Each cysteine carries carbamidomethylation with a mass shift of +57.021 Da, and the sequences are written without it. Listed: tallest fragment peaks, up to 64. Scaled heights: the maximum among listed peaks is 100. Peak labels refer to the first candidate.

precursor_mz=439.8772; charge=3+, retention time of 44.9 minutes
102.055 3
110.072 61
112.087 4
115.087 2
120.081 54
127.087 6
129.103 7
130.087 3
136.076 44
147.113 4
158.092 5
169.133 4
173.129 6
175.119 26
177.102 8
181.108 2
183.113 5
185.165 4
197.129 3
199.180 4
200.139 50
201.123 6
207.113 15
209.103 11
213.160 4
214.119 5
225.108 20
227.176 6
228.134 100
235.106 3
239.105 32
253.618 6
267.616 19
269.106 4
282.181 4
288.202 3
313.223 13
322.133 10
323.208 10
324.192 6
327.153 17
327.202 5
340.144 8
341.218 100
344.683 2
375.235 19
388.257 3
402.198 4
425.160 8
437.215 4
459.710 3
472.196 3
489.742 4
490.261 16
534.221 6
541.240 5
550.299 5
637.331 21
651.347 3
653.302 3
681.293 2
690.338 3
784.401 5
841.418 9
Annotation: y1 at 175.119, y2 at 288.202, y3 at 375.235, y4 at 490.261, y5 at 637.331, y6 at 784.401, y7 at 841.418, y8++ at 489.742, b2 at 209.103, b3 at 340.144, b4++ at 239.105, b5 at 534.221, b5++ at 267.616, b6 at 681.293, b8++ at 472.196, y1-NH3 at 158.092, b3-H2O at 322.133, a2 at 181.108, a6 at 653.302, immonium H at 110.072, immonium R-NH3 at 112.087, immonium F at 120.081
ID: HAMHGFFDSLR
ID confidence: 99%
Could also be: none
Elemental formula: C59H84N18O15S
Calculated monoisotopic mass: 1316.6084 Da
Matched intensity: 39%
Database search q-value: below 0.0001
Source protein: Oxidoreductase, short chain dehydrogenase/reductase family (MXAN_0817, Q1DE43)
Location: 160-170
Neutral mass: 1316.610 Da
Residues whose order the peaks leave open: H1-A2

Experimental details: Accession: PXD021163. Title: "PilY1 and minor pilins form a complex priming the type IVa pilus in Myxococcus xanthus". Taxonomy: Myxococcus xanthus DK 1622. Protease used: trypsin. Acquisition instrument: Q Exactive.